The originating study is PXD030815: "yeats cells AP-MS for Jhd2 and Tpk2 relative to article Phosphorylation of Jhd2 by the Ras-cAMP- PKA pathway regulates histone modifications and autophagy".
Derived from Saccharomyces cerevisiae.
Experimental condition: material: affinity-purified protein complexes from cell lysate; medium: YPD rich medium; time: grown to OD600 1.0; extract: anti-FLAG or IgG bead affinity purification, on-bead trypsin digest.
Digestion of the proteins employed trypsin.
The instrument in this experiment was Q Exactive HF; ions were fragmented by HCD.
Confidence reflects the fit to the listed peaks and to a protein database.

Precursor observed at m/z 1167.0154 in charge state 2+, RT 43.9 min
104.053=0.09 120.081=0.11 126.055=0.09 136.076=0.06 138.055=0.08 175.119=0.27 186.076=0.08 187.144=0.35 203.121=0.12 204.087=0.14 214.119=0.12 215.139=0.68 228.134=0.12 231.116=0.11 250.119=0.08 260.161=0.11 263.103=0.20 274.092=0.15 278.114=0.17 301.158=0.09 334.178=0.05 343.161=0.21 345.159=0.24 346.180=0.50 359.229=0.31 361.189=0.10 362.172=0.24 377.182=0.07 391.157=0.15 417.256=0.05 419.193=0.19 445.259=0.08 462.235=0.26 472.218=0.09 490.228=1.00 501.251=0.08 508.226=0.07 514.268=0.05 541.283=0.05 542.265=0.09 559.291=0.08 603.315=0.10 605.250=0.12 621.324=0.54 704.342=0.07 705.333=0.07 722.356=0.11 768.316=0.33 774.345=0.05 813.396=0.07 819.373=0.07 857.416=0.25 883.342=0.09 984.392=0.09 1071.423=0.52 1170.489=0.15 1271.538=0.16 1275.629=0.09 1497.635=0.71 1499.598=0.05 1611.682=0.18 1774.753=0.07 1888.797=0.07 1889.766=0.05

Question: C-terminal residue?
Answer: R, that is, arginine.

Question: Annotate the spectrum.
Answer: y4 490.228, y13 1497.635, b2 215.139, y9 1071.423, b3 346.180, a2 187.144, y6 768.316, y1 175.119, int MVN 345.159, y14 1611.682, int NY 278.114, y11 1271.538, y10 1170.489, int MV-CO 203.121, y5 605.250, int VN 214.119, b6 722.356, int MV 231.116, imm(M) 104.053, y8 984.392, y4-H2O 472.218, b5-NH3 542.265, y7 883.342, int NY-CO 250.119, b5 559.291, int MVNY 508.226, y16 1888.797, b7-NH3 819.373, b6-H2O 704.342, y15 1774.753, b6-NH3 705.333, int VNY 377.182, imm(Y) 136.076, b5-H2O 541.283

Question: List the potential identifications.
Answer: TIMVNYNPETVSTDYDEADR (very strong, 99%)